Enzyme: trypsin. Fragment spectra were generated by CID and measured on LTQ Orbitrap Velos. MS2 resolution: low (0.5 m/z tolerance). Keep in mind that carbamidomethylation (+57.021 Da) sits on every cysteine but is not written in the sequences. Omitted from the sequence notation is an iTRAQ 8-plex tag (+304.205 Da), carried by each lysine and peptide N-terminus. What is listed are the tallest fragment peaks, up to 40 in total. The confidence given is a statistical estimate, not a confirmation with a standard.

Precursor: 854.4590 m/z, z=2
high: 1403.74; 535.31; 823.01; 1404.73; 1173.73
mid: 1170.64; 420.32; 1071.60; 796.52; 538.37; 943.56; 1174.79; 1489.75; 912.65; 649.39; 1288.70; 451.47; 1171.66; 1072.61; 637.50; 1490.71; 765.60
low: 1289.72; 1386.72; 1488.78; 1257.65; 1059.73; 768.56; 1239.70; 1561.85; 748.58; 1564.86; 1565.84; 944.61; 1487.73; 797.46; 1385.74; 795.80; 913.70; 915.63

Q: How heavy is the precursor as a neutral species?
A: Subtract 1.00728 from the m/z and multiply the result by 2: 1706.903 Da.

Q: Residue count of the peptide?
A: 9 residues in total.

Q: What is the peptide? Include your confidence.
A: DDNFFQVSK
Probability correct: 0.99

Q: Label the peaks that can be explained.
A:
| m/z | ion |
|---|---|
| 535.31 | b2 |
| 1173.73 | y7 |
| 1170.64 | b7 |
| 420.32 | b1 |
| 1071.60 | b6 |
| 796.52 | b4 |
| 538.37 | y2 |
| 943.56 | b5 |
| 1174.79 | y7 13C |
| 912.65 | y5 |
| 649.39 | b3 |
| 1288.70 | y8 |
| 451.47 | y1 |
| 1171.66 | b7 13C |
| 1072.61 | b6 13C |
| 637.50 | y3 |
| 765.60 | y4 |
| 1289.72 | y8 13C |
| 1257.65 | b8 |
| 1059.73 | y6 |
| 1239.70 | b8-H2O |
| 748.58 | y4-NH3 |
| 944.61 | b5 13C |
| 797.46 | b4 13C |
| 913.70 | y5 13C |